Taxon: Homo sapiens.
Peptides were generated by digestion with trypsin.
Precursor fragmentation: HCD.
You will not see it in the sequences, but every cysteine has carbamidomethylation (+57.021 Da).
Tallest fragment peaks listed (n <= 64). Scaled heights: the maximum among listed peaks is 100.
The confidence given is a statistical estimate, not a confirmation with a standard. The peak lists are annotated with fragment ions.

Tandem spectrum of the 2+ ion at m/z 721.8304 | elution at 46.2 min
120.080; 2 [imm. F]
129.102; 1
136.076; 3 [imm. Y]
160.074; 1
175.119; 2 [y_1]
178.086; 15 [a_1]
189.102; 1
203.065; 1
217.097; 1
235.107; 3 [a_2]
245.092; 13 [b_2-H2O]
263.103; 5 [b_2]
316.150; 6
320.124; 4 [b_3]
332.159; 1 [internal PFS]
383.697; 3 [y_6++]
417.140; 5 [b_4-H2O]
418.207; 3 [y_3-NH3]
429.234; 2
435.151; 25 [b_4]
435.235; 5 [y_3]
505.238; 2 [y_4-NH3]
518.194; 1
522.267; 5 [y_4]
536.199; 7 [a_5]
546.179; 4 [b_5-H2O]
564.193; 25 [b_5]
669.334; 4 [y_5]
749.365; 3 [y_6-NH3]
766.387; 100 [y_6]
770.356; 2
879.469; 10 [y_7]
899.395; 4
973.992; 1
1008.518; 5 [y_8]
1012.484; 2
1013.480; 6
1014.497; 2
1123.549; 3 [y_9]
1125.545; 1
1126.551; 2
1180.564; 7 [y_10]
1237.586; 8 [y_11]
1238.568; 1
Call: [+42.0106]-YGGDEIPFSPYR (prob. 99%)
Protein: Filamin-A (FLNA, P21333)
Residues: 1622-1633
Species: Homo sapiens
Residues the ladder does not order: P10-Y11